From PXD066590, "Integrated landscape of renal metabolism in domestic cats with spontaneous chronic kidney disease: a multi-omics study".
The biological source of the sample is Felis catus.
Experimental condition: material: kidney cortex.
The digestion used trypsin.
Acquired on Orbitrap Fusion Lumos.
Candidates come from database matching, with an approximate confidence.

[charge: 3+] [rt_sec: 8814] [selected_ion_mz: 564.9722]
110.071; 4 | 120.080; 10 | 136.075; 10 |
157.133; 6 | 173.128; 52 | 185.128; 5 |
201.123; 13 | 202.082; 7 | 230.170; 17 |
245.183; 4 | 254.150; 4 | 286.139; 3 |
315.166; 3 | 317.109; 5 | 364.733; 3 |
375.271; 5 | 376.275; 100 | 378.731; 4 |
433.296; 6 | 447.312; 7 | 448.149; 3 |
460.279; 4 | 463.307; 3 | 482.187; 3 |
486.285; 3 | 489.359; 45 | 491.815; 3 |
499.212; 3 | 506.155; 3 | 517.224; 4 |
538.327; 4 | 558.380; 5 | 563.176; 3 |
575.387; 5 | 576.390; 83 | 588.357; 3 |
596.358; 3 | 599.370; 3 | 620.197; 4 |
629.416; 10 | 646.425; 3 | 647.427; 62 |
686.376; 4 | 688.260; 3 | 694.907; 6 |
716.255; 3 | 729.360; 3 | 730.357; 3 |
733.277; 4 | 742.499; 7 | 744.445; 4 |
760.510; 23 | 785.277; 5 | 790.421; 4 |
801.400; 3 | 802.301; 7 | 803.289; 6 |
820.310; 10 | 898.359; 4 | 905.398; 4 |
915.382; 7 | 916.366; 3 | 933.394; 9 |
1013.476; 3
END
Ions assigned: 157.133 [internal LA-CO], 173.128 [a2], 185.128 [internal LA], 201.123 [b2], 202.082 [internal NS], 230.170 [whole tag], 245.183 [y2^2], 286.139 [internal DGI], 315.166 [b3], 317.109 [internal NSD], 376.275 [y1], 448.149 [internal NSDM], 489.359 [y2], 499.212 [b5-H2O], 517.224 [b5], 558.380 [y3-H2O], 576.390 [y3], 629.416 [y4-H2O], 647.427 [y4], 742.499 [y5-H2O], 760.510 [y5], 802.301 [b8-H2O], 803.289 [b8-NH3], 820.310 [b8], 905.398 [a9], 915.382 [b9-H2O], 916.366 [b9-NH3], 933.394 [b9]
Match: SLNSDMDGILASLK(tmt) (very high)
Modifications: a TMT 6/10/11-plex tag on K14; Mass error: -1.1 ppm; Matched intensity: 77%; Bond coverage: 9 of 13; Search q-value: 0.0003; Protein's organism: Felis catus; Order not fixed by the main ion series: S1-L2, S4-D5, M6-G8